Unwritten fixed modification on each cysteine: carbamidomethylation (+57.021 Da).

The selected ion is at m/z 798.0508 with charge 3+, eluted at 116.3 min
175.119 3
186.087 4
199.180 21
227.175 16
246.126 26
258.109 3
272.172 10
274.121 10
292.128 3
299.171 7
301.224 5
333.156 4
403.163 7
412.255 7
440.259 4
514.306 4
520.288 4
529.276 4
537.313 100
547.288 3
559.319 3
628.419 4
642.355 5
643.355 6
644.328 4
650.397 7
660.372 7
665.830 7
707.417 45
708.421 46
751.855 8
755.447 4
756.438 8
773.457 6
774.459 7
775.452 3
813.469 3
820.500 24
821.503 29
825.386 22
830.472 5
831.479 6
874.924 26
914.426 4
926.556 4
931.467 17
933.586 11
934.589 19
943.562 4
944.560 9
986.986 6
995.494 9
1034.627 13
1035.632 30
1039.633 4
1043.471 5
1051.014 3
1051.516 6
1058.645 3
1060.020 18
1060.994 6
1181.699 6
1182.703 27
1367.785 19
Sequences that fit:
1. CLEQLVFGDVEDDEDALLRR [90%]
Modifications: only the fixed ones
Elemental formula: C101H162N28O37S
Cleavages seen: 9 of 19
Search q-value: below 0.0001
Residues the ladder does not order: C1-L2, G8-D9, V10-D15, A16-R19
Explained peaks: 175.119 (y1) | 246.126 (a2) | 274.121 (b2) | 403.163 (b3) | 628.419 (y5) | 665.830 (y11++) | 751.855 (y13++) | 825.386 (y14++) | 874.924 (y15++) | 931.467 (y16++) | 986.986 (y17-NH3++) | 995.494 (y17++) | 1051.014 (y18-H2O++) | 1051.516 (y18-NH3++) | 1060.020 (y18++)
Probably mixed in: LLGQFTLIGIPPAPR (2+), giving 227.175 (b2) | 272.172 (y2) | 412.255 (b4) | 440.259 (y4) | 537.313 (y5) | 559.319 (b5) | 650.397 (y6) | 660.372 (b6) | 707.417 (y7) | 773.457 (b7) | 820.500 (y8) | 933.586 (y9) | 943.562 (b9) | 1034.627 (y10) | 1181.699 (y11)

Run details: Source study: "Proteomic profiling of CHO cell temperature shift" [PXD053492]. This one is from Cricetulus griseus. Recorded for this sample: strain: CHO-K1 (monoclonal antibody producing); material: cells; medium: SFM-II; treatment: 37 °C (no shift). The enzyme used for digestion was trypsin. Acquisition details: instrument Orbitrap Eclipse, fragmentation HCD.